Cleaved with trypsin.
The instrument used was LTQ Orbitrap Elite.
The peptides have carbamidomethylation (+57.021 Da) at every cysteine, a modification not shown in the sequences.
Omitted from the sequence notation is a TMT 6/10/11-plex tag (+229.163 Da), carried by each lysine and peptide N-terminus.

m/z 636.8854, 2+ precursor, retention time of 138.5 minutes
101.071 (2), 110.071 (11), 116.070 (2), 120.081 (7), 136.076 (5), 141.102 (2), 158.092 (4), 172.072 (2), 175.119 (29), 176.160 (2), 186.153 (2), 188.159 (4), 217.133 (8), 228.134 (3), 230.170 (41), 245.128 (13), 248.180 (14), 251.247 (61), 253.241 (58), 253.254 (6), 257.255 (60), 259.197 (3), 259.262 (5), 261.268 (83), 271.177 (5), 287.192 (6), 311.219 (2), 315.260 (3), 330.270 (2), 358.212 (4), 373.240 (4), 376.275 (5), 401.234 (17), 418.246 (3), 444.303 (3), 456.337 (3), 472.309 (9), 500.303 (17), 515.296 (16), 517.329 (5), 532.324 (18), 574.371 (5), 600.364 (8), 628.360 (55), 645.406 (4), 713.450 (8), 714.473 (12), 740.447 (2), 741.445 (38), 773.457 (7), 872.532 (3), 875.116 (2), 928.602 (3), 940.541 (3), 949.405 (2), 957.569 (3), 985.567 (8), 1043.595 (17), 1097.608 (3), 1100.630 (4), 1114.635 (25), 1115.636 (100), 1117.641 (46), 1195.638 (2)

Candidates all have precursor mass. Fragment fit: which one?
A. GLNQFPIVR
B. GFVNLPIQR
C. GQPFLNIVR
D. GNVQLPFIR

Choice D, GNVQLPFIR. Compare the matched b and y ions: 2 for A, 3 for B, 2 for C and 10 for D.

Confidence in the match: 0.99
Matched peaks: 175.12: y1; 532.32: y4; 645.41: y5; 872.53: y7; 287.19: b1; 401.23: b2; 500.30: b3; 628.36: b4; 741.45: b5; 985.57: b7; 158.09: y1-17; 271.18: y2-17; 418.25: y3-17; 515.30: y4-17; 259.20: a1; 373.24: a2; 472.31: a3; 600.36: a4; 713.45: a5; 957.57: a7; 358.21: internal LPF; 101.07: Q immonium; 120.08: F immonium; 230.17: intact tag